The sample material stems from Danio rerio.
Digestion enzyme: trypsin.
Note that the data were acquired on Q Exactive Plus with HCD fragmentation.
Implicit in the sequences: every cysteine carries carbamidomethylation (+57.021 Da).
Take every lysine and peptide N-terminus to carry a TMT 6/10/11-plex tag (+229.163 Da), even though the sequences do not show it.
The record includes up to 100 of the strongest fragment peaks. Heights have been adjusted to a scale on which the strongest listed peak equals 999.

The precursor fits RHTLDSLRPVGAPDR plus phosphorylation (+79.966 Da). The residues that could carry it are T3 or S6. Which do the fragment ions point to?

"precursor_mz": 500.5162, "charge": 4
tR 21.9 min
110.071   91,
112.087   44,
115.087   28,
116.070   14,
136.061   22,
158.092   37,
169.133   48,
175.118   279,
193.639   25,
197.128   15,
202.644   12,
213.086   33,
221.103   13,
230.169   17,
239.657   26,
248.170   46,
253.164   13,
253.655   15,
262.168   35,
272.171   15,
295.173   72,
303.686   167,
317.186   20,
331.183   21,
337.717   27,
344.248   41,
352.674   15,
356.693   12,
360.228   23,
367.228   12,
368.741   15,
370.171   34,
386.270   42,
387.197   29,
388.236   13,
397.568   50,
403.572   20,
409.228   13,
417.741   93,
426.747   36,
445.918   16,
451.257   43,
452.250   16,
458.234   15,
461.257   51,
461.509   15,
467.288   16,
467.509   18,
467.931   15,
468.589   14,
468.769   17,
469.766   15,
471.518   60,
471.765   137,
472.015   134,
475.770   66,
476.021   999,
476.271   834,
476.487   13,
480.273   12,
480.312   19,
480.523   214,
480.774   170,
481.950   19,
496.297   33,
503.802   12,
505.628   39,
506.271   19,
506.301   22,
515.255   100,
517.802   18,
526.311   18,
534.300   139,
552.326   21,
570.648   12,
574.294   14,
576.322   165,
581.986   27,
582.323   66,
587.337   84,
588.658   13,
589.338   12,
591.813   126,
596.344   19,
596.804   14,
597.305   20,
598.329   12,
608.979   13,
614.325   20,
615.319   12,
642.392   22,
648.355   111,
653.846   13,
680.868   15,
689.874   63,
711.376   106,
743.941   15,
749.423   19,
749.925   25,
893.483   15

RHT(+79.97)LDSLRPVGAPDR, with T3 as the site. Looking at y10^2 at 534.300, y11^2 at 591.813 and y12^2 at 648.355, the match is with T3, not with S6.

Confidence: very high
Assigned peaks:
immonium H: 110.071
immonium R-NH3: 112.087
y1-NH3: 158.092
int(PV-CO): 169.133
y1: 175.118
b1^2: 193.639
int(PV): 197.128
int(PD): 213.086
whole tag: 230.169
b2-H2O^2: 253.164
b2-NH3^2: 253.655
b2^2: 262.168
b3-H3PO4^2: 303.686
b3^2: 352.674
b4-H3PO4^2: 360.228
y3-NH3: 370.171
b1: 386.270
y3: 387.197
b5-H3PO4^2: 417.741
y4: 458.234
b6-H3PO4^2: 461.257
prec-H3PO4^4: 476.021
prec-H3PO4^4+i: 476.271
b2-NH3: 506.301
y5: 515.255
b7-H3PO4^2: 517.802
y10^2: 534.300
y11^2: 591.813
b14^3: 608.979
y6: 614.325
y12^2: 648.355
y13-H3PO4^2: 689.874
y7: 711.376